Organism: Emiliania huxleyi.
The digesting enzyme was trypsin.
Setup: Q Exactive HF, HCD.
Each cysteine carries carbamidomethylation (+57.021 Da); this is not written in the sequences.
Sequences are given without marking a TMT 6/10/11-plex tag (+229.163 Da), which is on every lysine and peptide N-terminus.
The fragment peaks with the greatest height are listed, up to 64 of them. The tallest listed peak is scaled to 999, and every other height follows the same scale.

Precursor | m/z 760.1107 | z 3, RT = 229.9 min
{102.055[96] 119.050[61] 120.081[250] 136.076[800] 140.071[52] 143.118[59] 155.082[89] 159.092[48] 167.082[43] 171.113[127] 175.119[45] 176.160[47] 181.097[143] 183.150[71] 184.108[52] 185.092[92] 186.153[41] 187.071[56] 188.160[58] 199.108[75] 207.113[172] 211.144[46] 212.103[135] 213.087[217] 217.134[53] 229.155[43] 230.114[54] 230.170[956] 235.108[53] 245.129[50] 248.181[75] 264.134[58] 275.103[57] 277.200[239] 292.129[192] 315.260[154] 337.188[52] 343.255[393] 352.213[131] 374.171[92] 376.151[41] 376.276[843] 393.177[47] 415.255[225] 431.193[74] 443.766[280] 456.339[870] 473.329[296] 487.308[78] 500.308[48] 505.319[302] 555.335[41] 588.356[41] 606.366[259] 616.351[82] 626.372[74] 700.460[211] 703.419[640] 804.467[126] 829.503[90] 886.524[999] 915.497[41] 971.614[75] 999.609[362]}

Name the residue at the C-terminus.
That is lysine (K).

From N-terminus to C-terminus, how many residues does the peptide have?
A total of 16 residues.

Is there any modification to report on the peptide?
Modifications to report: none.

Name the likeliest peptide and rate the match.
{"ILPFEGLLAYQTPTEK": "confident, 99%"}

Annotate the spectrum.
886.524: b6
230.170: intact tag
456.339: b2
376.276: y1
136.076: immonium Y
703.419: y4
343.255: b1
999.609: b7
505.319: y2
606.366: y3
120.081: immonium F
700.460: b4
292.129: internal YQ
207.113: internal AY-CO
315.260: a1
181.097: internal TP-H2O
212.103: internal QT-H2O
352.213: y4(2+)
171.113: internal GL
804.467: y5
102.055: immonium E
374.171: internal PFE
829.503: b5
487.308: y2-H2O
199.108: internal TP
971.614: a7
431.193: internal PFEG
183.150: internal LP-CO
143.118: internal GL-CO
264.134: internal YQ-CO
187.071: internal EG
230.114: internal QT
235.108: internal AY
217.134: internal PF-CO
245.129: internal PF
393.177: internal YQT
211.144: internal LP
588.356: y3-H2O
915.497: y6-NH3

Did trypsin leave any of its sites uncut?
No missed sites.

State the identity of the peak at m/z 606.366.
mz=606.366; ion=y3; description=the last 3 residues (TEK), charge 1+